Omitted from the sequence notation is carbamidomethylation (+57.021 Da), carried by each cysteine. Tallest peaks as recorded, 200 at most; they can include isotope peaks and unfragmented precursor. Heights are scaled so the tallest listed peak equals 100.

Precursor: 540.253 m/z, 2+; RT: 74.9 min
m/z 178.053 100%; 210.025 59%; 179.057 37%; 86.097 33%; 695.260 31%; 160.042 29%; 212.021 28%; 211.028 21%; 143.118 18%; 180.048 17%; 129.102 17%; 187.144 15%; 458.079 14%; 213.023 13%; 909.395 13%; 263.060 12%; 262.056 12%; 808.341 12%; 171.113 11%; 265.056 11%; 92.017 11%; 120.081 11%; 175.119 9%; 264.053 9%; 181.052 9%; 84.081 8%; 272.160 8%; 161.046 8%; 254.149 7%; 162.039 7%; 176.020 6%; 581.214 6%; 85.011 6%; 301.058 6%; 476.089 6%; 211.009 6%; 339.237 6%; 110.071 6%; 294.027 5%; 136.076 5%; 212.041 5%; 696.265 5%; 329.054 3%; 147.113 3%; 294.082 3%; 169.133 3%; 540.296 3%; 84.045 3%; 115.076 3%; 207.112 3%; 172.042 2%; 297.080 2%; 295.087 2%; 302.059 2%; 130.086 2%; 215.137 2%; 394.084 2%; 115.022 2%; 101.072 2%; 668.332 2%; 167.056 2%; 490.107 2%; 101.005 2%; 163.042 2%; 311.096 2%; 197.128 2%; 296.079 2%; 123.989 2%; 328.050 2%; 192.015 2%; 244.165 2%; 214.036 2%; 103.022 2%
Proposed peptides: {"GLTLNCMDR": 0.99}
Formula: C42H74N14O15S2; Calculated mass: 1078.4900 Da; Matched intensity: 21%; Bonds covered: 5 of 8; Measured neutral mass: 1078.491 Da; Stretches of unproven order: G1-L2, C6-D8
Interpreted peaks: 86.097 [L/I immonium], 143.118 [a2], 171.113 [b2], 175.119 [y1], 244.165 [a3], 254.149 [b3-H2O], 272.160 [b3], 581.214 [y4], 695.260 [y5], 696.265 [y5 isotope], 808.341 [y6], 909.395 [y7]

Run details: Sample from Arabidopsis thaliana. The digesting enzyme was trypsin. What were the spectra measured on? Q Exactive.